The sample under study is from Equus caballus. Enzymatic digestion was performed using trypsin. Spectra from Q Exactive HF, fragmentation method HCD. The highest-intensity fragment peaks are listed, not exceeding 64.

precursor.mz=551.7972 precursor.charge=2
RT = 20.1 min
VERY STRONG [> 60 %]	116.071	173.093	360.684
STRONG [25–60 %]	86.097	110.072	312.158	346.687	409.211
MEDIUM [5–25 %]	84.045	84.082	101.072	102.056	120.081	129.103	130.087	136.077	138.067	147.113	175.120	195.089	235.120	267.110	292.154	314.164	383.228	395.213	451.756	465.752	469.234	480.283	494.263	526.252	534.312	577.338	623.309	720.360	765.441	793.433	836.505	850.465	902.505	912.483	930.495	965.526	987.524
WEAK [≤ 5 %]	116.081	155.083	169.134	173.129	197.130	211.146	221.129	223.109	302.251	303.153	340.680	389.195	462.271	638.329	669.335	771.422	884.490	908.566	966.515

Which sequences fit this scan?
HPPHGPPPLGP
Certainty: 0.99

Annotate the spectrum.
y1+ = 116.071; y2+ = 173.093; y4+ = 383.228; y5+ = 480.283; y6+ = 577.338; y8+ = 771.422; y10+ = 965.526; b2+ = 235.120; b4+ = 469.234; b5+ = 526.252; b6+ = 623.309; b6++ = 312.158; b7+ = 720.360; b7++ = 360.684; b8++ = 409.211; b9+ = 930.495; b9++ = 465.752; b10+ = 987.524; b10++ = 494.263; y2-H2O+ = 155.083; b3-H2O+ = 314.164; b6-H2O++ = 303.153; b9-H2O+ = 912.483; a9+ = 902.505; internal HG = 195.089; internal PL = 211.146; internal PPHG = 389.195; internal PPPLG = 462.271; L/I immonium = 86.097; H immonium = 110.072